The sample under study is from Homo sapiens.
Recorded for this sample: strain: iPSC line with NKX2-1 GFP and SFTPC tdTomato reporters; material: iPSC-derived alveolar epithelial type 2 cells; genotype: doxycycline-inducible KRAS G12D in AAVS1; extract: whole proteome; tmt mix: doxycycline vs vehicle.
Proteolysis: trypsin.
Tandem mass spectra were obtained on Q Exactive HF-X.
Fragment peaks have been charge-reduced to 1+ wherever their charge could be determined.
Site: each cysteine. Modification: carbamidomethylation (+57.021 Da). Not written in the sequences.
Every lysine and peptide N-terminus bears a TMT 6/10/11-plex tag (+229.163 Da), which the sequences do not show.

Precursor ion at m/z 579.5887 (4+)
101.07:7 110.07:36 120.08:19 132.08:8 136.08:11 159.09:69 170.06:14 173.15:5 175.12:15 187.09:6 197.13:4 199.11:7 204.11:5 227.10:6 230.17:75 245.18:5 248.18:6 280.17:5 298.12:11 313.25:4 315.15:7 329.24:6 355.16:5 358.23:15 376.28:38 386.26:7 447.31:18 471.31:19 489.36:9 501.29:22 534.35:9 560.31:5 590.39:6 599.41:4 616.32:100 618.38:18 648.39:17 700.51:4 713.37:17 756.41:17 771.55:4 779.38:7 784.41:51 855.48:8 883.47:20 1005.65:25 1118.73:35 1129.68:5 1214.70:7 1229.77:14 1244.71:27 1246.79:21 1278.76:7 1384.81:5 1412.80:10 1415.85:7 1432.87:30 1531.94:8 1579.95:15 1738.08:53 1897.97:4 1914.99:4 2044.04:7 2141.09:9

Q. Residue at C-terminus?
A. The residue is lysine (K).

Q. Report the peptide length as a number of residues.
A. The peptide has 15 residues.

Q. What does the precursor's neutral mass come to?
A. By the relation M = (m/z − 1.00728) × 4, M is 2314.326 Da.

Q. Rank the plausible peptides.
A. VGDDPAVWQLKNSAK [0.99]

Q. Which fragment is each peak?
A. y1 +K (376.28), y2 +A (447.31), y3 +S (534.35), y4 +N (648.39), y5 +K (1005.65), y6 +L (1118.73), y7 +Q (1246.79), y8 +W (1432.87), y9 +V (1531.94), b1 +V (329.24), b2 +G (386.26), b3 +D (501.29), b4 +D (616.32), b5 +P (713.37), b6 +A (784.41), b7 +V (883.47), y7-17 (1229.77), y8-17 (1415.85), a6 (756.41), a7 (855.48), internal-WQ (315.15), internal-QLK (599.41), imm. Q (101.07), imm. W (159.09), cleaved tag (230.17)